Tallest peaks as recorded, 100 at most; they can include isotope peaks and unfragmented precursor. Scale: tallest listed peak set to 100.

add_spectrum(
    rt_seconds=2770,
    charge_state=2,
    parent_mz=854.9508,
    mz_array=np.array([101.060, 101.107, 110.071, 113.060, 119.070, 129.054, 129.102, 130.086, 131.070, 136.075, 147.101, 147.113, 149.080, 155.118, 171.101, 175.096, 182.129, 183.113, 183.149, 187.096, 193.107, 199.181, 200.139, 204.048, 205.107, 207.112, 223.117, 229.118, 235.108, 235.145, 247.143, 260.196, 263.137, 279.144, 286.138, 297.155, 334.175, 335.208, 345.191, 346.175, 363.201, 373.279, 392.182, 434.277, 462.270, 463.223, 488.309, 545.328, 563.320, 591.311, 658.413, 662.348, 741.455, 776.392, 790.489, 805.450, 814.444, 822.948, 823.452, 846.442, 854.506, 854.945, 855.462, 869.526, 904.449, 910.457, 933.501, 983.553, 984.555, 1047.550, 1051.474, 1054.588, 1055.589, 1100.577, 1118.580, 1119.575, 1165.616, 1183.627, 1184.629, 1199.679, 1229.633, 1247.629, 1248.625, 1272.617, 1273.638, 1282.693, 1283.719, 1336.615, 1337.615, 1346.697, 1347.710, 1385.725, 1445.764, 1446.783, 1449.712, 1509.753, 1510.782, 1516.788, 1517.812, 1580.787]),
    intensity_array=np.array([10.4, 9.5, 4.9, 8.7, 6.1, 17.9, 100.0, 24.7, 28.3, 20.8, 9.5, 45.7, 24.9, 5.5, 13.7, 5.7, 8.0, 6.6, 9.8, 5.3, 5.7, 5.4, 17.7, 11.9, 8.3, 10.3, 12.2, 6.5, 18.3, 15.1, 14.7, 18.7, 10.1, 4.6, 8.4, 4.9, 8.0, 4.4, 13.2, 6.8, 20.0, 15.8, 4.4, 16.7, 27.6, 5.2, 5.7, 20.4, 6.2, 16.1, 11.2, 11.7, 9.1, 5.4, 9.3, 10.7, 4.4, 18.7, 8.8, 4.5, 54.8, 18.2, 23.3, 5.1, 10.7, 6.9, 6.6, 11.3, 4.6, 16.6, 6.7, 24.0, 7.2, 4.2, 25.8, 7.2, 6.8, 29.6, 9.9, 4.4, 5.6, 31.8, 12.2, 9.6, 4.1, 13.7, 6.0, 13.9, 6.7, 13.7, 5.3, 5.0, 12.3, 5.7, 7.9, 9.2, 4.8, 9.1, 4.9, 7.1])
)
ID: KAYVEANQM[Oxidation]LGDLIK
Match probability: 99%
Modifications: oxidation on M9; Chemical formula: C75H125N19O24S; Calculated mass: 1707.8866 Da; Error: +0.3 ppm; Backbone bonds with an ion: 14 of 14; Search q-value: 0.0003; Organism: Homo sapiens; Order not shown by the fragments: none
Assigned peaks:
* 147.113 = y1 +K
* 260.196 = y2 +I
* 373.279 = y3 +L
* 488.309 = y4 +D
* 545.328 = y5 +G
* 658.413 = y6 +L
* 805.450 = y7 +M[Oxidation]
* 933.501 = y8 +Q
* 1047.550 = y9 +N
* 1118.580 = y10 +A
* 1247.629 = y11 +E
* 1346.697 = y12 +V
* 1509.753 = y13 +Y
* 1580.787 = y14 +A
* 200.139 = b2 +KA
* 363.201 = b3 +Y
* 462.270 = b4 +V
* 591.311 = b5 +E
* 662.348 = b6 +A
* 776.392 = b7 +N
* 904.449 = b8 +Q
* 1051.474 = b9 +M[Oxidation]
* 1336.615 = b12 +LGD
* 1449.712 = b13 +L
* 129.102 = y1-H2O
* 130.086 = y1-NH3
* 983.553 = y9-CH4SO
* 1054.588 = y10-CH4SO
* 1100.577 = y10-H2O
* 1183.627 = y11-CH4SO
* 1229.633 = y11-H2O
* 1282.693 = y12-CH4SO
* 1445.764 = y13-CH4SO
* 1516.788 = y14-CH4SO
* 182.129 = b2-H2O
* 183.113 = b2-NH3
* 345.191 = b3-H2O
* 346.175 = b3-NH3
* 1272.617 = b12-CH4SO
* 101.107 = a1
* 335.208 = a3
* 434.277 = a4
* 563.320 = a5
* 822.948 = parent-CH4SO^2
* 846.442 = parent-NH3^2
* 854.945 = parent^2
* 207.112 = internal AY-CO
* 229.118 = internal VE
* 235.108 = internal AY
* 235.145 = internal YV-CO
* 263.137 = internal YV
* 286.138 = internal LGD
* 334.175 = internal AYV
* 392.182 = internal YVE
* 136.075 = imm Y
* 823.452 = parent-CH4SO^2+i
* 984.555 = y9-CH4SO+i
* 1055.589 = y10-CH4SO+i
* 1119.575 = y10+i
* 1184.629 = y11-CH4SO+i
* 1248.625 = y11+i
* 1337.615 = b12+i
* 1347.710 = y12+i

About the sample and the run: The sample derives from Homo sapiens. The study looks for plasma proteins cleared by the receptor stabilin-2, whose damaging variants are linked to venous thrombosis. Cells stably expressing stabilin-2 fused to TurboID were incubated with human plasma and biotin. Biotinylated proteins from endocytic vesicles were purified on streptavidin and identified by mass spectrometry to find stabilin-2 specific ligands. Recorded for this sample: material: cultured cells incubated with human plasma; treatment: human plasma and biotin (TurboID proximity labeling); extract: streptavidin pull-down of biotinylated proteins. The proteins were cleaved with trypsin. Note that the data were acquired on Q Exactive with HCD fragmentation.